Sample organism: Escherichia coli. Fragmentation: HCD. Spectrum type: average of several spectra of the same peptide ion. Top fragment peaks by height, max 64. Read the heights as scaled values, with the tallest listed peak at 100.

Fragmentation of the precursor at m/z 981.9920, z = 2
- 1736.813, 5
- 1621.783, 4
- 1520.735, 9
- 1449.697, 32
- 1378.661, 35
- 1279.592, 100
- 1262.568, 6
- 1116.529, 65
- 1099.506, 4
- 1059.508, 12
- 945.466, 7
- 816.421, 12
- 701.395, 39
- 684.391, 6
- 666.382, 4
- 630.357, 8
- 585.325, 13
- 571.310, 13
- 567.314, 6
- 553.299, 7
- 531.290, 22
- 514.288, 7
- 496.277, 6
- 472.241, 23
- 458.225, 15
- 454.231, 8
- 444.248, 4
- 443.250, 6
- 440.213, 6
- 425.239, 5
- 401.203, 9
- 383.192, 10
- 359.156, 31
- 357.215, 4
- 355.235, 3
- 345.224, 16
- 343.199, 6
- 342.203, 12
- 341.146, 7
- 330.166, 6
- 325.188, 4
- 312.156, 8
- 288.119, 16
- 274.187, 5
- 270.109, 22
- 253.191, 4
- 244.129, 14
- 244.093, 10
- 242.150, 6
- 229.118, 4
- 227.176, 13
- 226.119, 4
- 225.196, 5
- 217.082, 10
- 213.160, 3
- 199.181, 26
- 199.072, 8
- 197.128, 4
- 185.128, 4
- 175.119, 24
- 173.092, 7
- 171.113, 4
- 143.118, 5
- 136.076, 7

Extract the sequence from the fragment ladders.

The neutral mass is 1961.969 Da for the 2+ precursor at m/z 981.9920.

y ladder, starting at 19.018 for water plus a proton, read from the C-terminus:
y1 175.119: +156.101 = R
y2 274.187: +99.068 = V
y3 345.224: +71.037 = A
y 531.290: +186.066 = possibly W, or A + D, or E + G
y 630.357: +99.067 = V
y 701.395: +71.038 = A
y 816.421: +115.026 = D
y 945.466: +129.045 = E
y 1059.508: +114.042 = N
y 1116.529: +57.021 = G
y 1279.592: +163.063 = Y
y 1378.661: +99.069 = V
y 1449.697: +71.036 = A
y 1520.735: +71.038 = A
y 1621.783: +101.048 = T
y 1736.813: +115.030 = D
From the last y ion to the whole peptide (MH+): 226.16 = maybe L/I + L/I

Reading from the N-terminal end, the b series starts at a proton (1.007):
b2 227.176: +226.169 = maybe L/I + L/I
b3 342.203: +115.027 = D
b4 443.250: +101.047 = T
b5 514.288: +71.038 = A
b6 585.325: +71.037 = A
b7 684.391: +99.066 = V

So far the sequence reads [gap 226.169]DTAAVYGNEDAV[gap 186.066]AVR, with masses in place of the unread parts.

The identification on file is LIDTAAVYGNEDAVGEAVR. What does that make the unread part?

- LI: calculated 226.168, observed 226.169
- GE: calculated 186.064, observed 186.066
Whole peptide: calculated 1961.969 Da, measured 1961.969.

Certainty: 0.99
What each peak is:
  1279.592 y12
  1116.529 y11
  701.395 y7
  1378.661 y13
  1449.697 y14
  359.156 int(DTAA)
  199.181 a2
  175.119 y1
  531.290 y5
  270.109 int(DTA-H2O)
  345.224 y3
  288.119 int(DTA)
  244.129 int(TAA)
  585.325 b6
  227.176 b2
  816.421 y8
  342.203 b3
  1059.508 y10
  217.082 int(DT)
  244.093 int(NE)
  1520.735 y15
  401.203 int(IDTA)
  312.156 int(IDT-H2O)
  199.072 int(DT-H2O)
  630.357 y6
  514.288 b5
  945.466 y9
  136.076 Imm-Y
  173.092 int(TA)
  343.199 int(TAAV)
  684.391 b7
  242.150 int(AAV)
  443.250 b4
  567.314 b6-H2O
  496.277 b5-H2O
  330.166 int(IDT)
  425.239 b4-H2O
  1736.813 y17
  274.187 y2
  143.118 int(AV-CO)
  171.113 int(AV)
  226.119 int(TAA-H2O)
  229.118 int(ID)
  666.382 b7-H2O
  1099.506 y11-NH3
  1621.783 y16